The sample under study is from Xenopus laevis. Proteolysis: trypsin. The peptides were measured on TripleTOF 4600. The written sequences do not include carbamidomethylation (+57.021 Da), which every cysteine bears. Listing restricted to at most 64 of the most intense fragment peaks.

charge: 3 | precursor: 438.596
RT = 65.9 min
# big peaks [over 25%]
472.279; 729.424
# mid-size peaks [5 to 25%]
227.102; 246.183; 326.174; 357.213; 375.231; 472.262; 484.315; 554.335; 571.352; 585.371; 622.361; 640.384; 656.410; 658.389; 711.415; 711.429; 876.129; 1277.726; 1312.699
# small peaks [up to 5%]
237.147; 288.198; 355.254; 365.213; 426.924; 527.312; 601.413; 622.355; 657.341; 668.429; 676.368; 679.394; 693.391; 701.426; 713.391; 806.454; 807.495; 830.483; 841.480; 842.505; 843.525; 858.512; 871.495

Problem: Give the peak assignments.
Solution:
246.183: y2+ +VK
375.231: y3+ +E
472.279: y4+ +P
585.371: y5+ +L
656.410: y6+ +A
830.483: y8+ +SS
484.315: b4+
571.352: b5+ +S
658.389: b6+ +S
729.424: b7+ +A
365.213: b7++
842.505: b8+ +L
357.213: y3-H2O+
554.335: b5-NH3+
640.384: b6-H2O+
711.415: b7-H2O+
701.426: a7+
326.174: internal PEV

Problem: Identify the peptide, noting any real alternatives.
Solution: KLIESSALPEVK
How sure: firm
Competing matches: none found

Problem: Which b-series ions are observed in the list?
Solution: b4, b5, b6, b7 and b8.

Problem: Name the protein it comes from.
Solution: Glutathione S-transferase kappa (gstk1.L, A0A1L8FIX2), residues 153 to 164.

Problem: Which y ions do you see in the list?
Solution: y2, y3, y4, y5, y6 and y8.

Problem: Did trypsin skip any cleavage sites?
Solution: 1, C-terminal to K1.